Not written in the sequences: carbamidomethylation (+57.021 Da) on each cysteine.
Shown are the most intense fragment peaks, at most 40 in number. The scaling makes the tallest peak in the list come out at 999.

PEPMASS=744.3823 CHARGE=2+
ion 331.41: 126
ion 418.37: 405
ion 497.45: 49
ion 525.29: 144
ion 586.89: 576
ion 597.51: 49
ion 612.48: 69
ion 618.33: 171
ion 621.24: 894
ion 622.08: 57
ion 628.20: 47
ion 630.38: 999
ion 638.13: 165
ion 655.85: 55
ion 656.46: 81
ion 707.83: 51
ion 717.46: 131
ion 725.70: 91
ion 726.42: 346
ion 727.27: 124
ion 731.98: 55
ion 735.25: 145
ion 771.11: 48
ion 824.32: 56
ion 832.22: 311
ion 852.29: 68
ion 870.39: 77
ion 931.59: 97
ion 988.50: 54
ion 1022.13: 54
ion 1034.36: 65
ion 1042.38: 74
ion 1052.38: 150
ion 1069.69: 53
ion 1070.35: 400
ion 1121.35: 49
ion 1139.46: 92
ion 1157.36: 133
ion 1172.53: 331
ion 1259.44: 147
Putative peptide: IDSPSGVDVTVSPSK (0.99)
Mods: none
Formula: C63H106N16O25
Monoisotopic mass: 1486.7515 Da
Intensity explained: 66%
Bonds covered: 9 of 14
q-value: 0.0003
Protein match: Os02g0779200 protein (Os02g0779200, Q0DX23)
Protein positions: 708-722
Protein's organism: Oryza sativa
Neutral mass: 1486.750 Da
Order taken from the database: I1-D2, P4-S5, T10-V11, P13-K15
Peak labels:
- y13++, 630.38
- y12++, 586.89
- y4, 418.37
- b11, 1070.35
- y12, 1172.53
- y8, 832.22
- y6, 618.33
- b7-H2O, 638.13
- b11-H2O, 1052.38
- y13, 1259.44
- parent-H2O++, 735.25
- b12, 1157.36
- y7, 717.46
- y3, 331.41
- y9, 931.59
- b12-H2O, 1139.46
- b7, 656.46
- b9, 870.39
- b9-H2O, 852.29
- y10, 988.50
- b8, 771.11

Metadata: The sample originates from Oryza sativa. Sample details: material: undifferentiated cultured cells; extract: tryptic digest; fraction: IEF fraction 1. The digestion used trypsin. The instrument in this experiment was LTQ Orbitrap. Expect fragment mass errors of up to 0.5 m/z.